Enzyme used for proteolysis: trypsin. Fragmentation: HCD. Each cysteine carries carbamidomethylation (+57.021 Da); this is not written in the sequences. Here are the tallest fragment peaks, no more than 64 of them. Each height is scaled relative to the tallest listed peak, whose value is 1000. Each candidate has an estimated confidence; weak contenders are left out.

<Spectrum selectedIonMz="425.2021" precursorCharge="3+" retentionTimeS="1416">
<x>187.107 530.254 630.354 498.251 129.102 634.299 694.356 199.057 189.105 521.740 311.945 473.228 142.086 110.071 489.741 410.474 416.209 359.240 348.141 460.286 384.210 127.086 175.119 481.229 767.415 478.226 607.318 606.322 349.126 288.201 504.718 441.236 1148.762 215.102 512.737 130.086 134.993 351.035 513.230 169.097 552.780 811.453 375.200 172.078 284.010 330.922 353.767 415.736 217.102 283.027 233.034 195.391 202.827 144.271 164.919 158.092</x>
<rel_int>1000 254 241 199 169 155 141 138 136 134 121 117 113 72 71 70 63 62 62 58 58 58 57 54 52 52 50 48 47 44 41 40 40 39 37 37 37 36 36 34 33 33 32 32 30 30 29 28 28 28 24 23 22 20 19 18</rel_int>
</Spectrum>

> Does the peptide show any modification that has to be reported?
Yes, it carries oxidation on M7.

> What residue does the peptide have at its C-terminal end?
Arginine, written R.

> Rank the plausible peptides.
DVNNHSM[+15.9949]TAIR (firm, 99%)

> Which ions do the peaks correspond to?
187.11 is a2, 530.25 is y9^2+, 630.35 is y6-CH4SO, 498.25 is y9-CH4SO^2+, 694.36 is y6, 521.74 is y9-NH3^2+, 473.23 is y8^2+, 110.07 is H immonium, 416.21 is y7^2+, 359.24 is y3, 460.29 is y4, 384.21 is y7-CH4SO^2+, 175.12 is y1, 767.42 is y7-CH4SO, 607.32 is y5, 288.20 is y2, 441.24 is y8-CH4SO^2+, 215.10 is b2, 158.09 is y1-NH3

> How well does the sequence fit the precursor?
Compared with the calculated m/z (425.2033), the error amounts to -2.8 ppm.